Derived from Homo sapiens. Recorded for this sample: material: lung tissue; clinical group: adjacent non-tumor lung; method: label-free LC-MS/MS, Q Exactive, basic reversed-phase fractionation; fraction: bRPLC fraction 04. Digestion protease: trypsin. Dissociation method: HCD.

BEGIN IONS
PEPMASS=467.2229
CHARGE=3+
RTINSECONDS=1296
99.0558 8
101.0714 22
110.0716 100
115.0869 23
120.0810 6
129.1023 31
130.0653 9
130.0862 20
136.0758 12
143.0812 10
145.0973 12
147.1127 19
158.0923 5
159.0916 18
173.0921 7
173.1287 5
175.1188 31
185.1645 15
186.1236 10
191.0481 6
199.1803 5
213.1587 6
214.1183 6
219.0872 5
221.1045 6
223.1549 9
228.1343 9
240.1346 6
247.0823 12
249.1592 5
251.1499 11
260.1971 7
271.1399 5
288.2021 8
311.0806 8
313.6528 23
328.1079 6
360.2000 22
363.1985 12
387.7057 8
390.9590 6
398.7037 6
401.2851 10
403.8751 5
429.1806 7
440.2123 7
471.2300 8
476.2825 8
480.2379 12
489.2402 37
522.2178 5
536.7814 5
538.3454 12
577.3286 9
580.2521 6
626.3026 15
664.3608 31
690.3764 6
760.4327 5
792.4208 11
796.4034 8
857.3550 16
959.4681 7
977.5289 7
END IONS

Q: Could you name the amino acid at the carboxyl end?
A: Arginine, written R.

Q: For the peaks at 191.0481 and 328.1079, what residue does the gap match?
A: The step is 137.0598; histidine (H) has residue mass 137.0589 and matches it.

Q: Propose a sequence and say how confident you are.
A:
- [Carbamyl]-M[Oxidation]HLYGLHEGQR	0.99

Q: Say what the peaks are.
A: 101.0714 = imm(Q) | 110.0716 = imm(H) | 136.0758 = imm(Y) | 158.0923 = y(1)-NH3 | 175.1188 = y(1) | 191.0481 = b(1) | 313.6528 = y(5) 2+ | 328.1079 = b(2) | 360.2000 = y(3) | 398.7037 = y(7) 2+ | 403.8751 = y(10) 3+ | 471.2300 = y(4)-H2O | 480.2379 = y(8) 2+ | 489.2402 = y(4) | 536.7814 = y(9) 2+ | 626.3026 = y(5) | 796.4034 = y(7) | 959.4681 = y(8)